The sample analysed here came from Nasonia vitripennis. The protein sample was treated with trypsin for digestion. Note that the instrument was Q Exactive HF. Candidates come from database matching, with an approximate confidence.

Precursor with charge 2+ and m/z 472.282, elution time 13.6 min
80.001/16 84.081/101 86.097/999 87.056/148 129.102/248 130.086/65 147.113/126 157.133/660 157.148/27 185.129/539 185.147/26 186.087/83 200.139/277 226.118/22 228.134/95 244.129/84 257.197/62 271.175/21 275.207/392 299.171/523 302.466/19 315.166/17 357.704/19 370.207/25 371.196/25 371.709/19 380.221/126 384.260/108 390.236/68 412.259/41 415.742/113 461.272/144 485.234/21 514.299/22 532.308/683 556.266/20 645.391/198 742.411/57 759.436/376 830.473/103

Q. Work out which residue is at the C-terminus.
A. K (lysine).

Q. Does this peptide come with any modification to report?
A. The answer is no.

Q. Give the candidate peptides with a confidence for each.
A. LANIAADKK, probability 99%

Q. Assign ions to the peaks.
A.
147.113 y1
275.207 y2
390.236 y3
461.272 y4
532.308 y5
645.391 y6
759.436 y7
380.221 y7++
830.473 y8
415.742 y8++
185.129 b2
299.171 b3
412.259 b4
129.102 y1-H2O
130.086 y1-NH3
257.197 y2-H2O
514.299 y5-H2O
742.411 y7-NH3
371.709 y7-NH3++
157.133 a2
271.175 a3
384.260 a4
186.087 int(AN)
200.139 int(NI-CO)
228.134 int(NI)
244.129 int(DK)
315.166 int(ADK)
370.207 int(ANIA)
84.081 immonium K-NH3
86.097 immonium L/I
87.056 immonium N

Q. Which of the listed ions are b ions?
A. b2, b3 and b4.

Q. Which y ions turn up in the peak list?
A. y1, y2, y3, y4, y5, y6, y7 and y8.

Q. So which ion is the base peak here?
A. That's immonium L/I at m/z 86.097, in other words the immonium ion of leucine or isoleucine.